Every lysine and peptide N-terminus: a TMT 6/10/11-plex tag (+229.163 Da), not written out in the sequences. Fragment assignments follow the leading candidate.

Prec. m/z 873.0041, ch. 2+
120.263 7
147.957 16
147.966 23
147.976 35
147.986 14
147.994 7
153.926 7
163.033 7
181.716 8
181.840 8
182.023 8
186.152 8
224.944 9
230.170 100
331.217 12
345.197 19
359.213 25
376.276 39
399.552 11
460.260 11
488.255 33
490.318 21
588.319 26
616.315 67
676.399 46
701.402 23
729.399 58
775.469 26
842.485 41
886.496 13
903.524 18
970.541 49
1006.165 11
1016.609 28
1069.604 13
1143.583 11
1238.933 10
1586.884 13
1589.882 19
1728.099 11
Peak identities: 230.170: whole tag, 616.315: b3, 729.399: b4, 970.541: b6, 676.399: y3, 842.485: b5, 376.276: y1, 488.255: b2, 1016.609: y6, 588.319: a3, 775.469: y4, 359.213: b1, 701.402: a4, 490.318: y2, 903.524: y5, 1069.604: b7, 886.496: y5-NH3, 331.217: a1, 460.260: a2
Putative peptide: EEQIIQVWNK
Assignment confidence: high, 99%
Calculated mass: 1743.9925 Da; Precursor error: +0.6 ppm; Intensity explained: 71%; Source protein: Proline rich coiled-coil 2C (PRRC2C, A0A8C0SKS8); Residues: 1702-1711; Protein's organism: Canis lupus; Neutral mass: 1743.994 Da; Order not fixed by the main ion series: none

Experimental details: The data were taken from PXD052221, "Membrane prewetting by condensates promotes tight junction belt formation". Sampled organism(s): Canis lupus familiaris. Sample conditions: strain: MDCK-II. The sample was digested using trypsin. The mass spectrometer was Orbitrap Fusion Lumos.